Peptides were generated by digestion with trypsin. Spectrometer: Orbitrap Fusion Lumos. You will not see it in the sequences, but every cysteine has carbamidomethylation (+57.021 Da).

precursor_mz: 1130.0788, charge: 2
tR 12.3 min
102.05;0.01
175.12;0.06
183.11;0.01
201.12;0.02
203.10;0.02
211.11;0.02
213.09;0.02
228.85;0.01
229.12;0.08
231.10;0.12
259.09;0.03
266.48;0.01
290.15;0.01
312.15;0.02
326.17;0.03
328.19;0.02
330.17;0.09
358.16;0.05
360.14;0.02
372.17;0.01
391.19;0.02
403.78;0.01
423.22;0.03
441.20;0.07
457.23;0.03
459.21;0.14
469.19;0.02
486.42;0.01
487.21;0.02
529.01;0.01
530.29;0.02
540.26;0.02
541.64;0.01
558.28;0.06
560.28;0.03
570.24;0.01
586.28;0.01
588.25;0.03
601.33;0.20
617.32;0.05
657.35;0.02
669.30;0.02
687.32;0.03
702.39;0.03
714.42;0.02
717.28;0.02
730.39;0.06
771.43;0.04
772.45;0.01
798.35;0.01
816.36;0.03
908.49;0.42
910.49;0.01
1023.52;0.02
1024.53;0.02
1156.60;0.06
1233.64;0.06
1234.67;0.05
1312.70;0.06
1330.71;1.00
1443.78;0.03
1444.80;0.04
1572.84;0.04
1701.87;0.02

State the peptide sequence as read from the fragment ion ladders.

Neutral precursor mass: 2258.143 Da, from m/z 1130.0788 at charge 2+.

Reading from the C-terminal end, the y series starts at water plus a proton (19.018):
y1 175.12: +156.10 = R
y2 290.15: +115.03 = D
y3 391.19: +101.04 = T
y5 601.33: +210.14 = a gap consistent with L/I + P
y6 714.42: +113.09 = L/I
y7 771.43: +57.01 = G
y8 908.49: +137.06 = H
y9 1023.52: +115.03 = D
y ion 1330.71: +307.19 = a gap (residues unknown)
y ion 1443.78: +113.07 = L/I
y ion 1572.84: +129.06 = E
y ion 1701.87: +129.03 = E
Delta mass, final y ion to intact peptide (MH+): 557.28 = a gap (residues unknown)

The b-ion series, read from the N-terminus, with a start of 1.007 (one proton):
b2 231.10: +230.09 = a gap consistent with E + T, or M + V
b3 330.17: +99.07 = V
b4 459.21: +129.04 = E
b5 558.28: +99.07 = V
b6 687.32: +129.04 = E
b7 816.36: +129.04 = E

Together the steps give {230.09}VEVEEL{307.19}DHGL{210.14}TDR, with each open stretch written as its mass. Mass does not tell L from I, so L stands for either.

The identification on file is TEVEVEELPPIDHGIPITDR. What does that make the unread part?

TE weighs 230.090, for the gap of 230.09.
PPI weighs 307.190, for the gap of 307.19.
PI weighs 210.137, for the gap of 210.14.
Peptide mass: 2258.143 Da (calculated).

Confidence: 0.99
Peak labels:
102.05  imm E
175.12  y1
201.12  internal EV-CO
203.10  a2
211.11  internal EV-H2O
213.09  b2-H2O
229.12  internal EV
231.10  b2
259.09  internal EE
290.15  y2
312.15  b3-H2O
326.17  internal PID
330.17  b3
358.16  internal EVE
372.17  internal EEL
391.19  y3
423.22  internal PPID
441.20  b4-H2O
457.23  internal EVEV
459.21  b4
487.21  internal EVEE
540.26  b5-H2O
558.28  b5
560.28  internal PPIDH
601.33  y5
657.35  y12-NH3++
669.30  b6-H2O
687.32  b6
714.42  y6
771.43  y7
798.35  b7-H2O
816.36  b7
908.49  y8
1023.52  y9
1312.70  y12-H2O
1330.71  y12
1443.78  y13
1444.80  y13 M+1
1572.84  y14
1701.87  y15